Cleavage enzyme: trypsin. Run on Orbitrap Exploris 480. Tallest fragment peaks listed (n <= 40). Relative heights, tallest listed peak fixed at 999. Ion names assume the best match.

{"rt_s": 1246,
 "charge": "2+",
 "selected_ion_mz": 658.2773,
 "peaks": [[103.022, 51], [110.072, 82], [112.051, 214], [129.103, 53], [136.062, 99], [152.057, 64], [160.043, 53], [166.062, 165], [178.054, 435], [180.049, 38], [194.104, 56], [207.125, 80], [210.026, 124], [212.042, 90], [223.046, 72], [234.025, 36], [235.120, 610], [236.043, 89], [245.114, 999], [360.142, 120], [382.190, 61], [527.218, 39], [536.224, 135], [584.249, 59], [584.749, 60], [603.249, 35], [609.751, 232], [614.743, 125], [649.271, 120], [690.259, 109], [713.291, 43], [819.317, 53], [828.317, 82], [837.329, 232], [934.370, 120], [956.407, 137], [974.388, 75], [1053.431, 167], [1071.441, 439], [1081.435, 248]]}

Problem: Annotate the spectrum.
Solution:
245.114  y2 +PE
360.142  y3 +D
934.370  y8
1081.435  y9 +F
609.751  y10^2 +H
235.120  b2 +PH
382.190  b3 +F
584.249  b5 +SD
713.291  b6 +E
828.317  b7 +D
956.407  b8 +K
1071.441  b9 +D
536.224  b9^2
584.749  b10^2 +P
1053.431  b9-H2O
527.218  b9-H2O^2
207.125  a2
649.271  parent-H2O^2
110.072  imm(H)

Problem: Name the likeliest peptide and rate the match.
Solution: PHFSDEDKDPE - 99%

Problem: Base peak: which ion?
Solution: Ion y2 is the peak at m/z 245.114: the last 2 residues (PE), charge 1+.